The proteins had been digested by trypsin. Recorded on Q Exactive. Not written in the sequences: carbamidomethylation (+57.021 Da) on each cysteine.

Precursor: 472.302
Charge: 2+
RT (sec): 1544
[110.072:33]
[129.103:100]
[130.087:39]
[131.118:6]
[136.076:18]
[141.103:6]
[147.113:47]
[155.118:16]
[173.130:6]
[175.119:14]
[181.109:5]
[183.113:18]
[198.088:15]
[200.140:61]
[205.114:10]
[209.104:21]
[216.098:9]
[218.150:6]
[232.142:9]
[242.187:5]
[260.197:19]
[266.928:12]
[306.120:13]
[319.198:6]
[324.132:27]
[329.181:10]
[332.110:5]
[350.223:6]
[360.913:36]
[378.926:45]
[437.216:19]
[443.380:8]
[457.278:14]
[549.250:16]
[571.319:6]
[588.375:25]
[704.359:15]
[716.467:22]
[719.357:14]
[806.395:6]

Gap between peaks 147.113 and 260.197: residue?
A residue mass of 113.084, that of leucine or isoleucine (L/I), matches the observed gap of 113.084.

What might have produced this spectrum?
1. NIKTNILK [85%]
2. NLKGSALLK [15%]
More than one sequence is compatible with the scan.

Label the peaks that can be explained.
[(129.10, "y1-H2O"), (130.09, "y1-NH3"), (147.11, "y1"), (200.14, "a2"), (242.19, "y2-H2O"), (260.20, "y2"), (329.18, "internal TNI"), (350.22, "y6-NH3^2"), (457.28, "b4"), (571.32, "b5"), (588.38, "y5"), (716.47, "y6")]
Probably mixed in: HADISSSGLDDTAK/3 at m/z 472.89, with b2 209.10, y2 218.15, y3 319.20, b3 324.13, b4 437.22, y5 549.25, y7 719.36, y8 806.40